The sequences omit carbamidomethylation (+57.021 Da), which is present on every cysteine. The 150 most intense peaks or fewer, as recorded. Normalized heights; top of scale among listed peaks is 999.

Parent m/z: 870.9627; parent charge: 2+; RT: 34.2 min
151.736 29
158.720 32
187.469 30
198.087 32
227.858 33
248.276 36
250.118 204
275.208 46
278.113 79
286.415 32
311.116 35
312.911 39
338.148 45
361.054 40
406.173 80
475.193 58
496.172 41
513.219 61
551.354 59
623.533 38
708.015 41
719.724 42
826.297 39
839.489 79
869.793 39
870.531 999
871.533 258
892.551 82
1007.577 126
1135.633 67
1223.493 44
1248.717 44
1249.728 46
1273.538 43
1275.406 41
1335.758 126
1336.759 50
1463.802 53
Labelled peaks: 275.21 [y2], 551.35 [y4], 892.55 [y7], 1007.58 [y8], 1135.63 [y9], 1248.72 [y10], 1335.76 [y11], 1463.80 [y12], 278.11 [b2], 406.17 [b3], 475.19 [b4-H2O], 250.12 [a2], 1249.73 [y10+i], 1336.76 [y11+i]
Interpretation: NYQSLQDDLILYKK
Match probability: 0.99
Lower-ranked matches: none found
PTMs: none | Formula: C79H125N19O25 | Precursor error: +0.8 ppm | Bonds covered: 8 of 13 | Protein match: S1/P1 Nuclease (Fjoh_2882, A5FFX0) | Measured neutral mass: 1739.911 Da

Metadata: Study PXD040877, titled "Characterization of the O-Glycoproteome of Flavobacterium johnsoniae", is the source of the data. The sample comes from Flavobacterium johnsoniae UW101. Recorded for this sample: strain: UW101; extract: SDS-PAGE gel bands, trypsin digest. The peptides come from proteins digested with trypsin. Instrument = Orbitrap Fusion Lumos.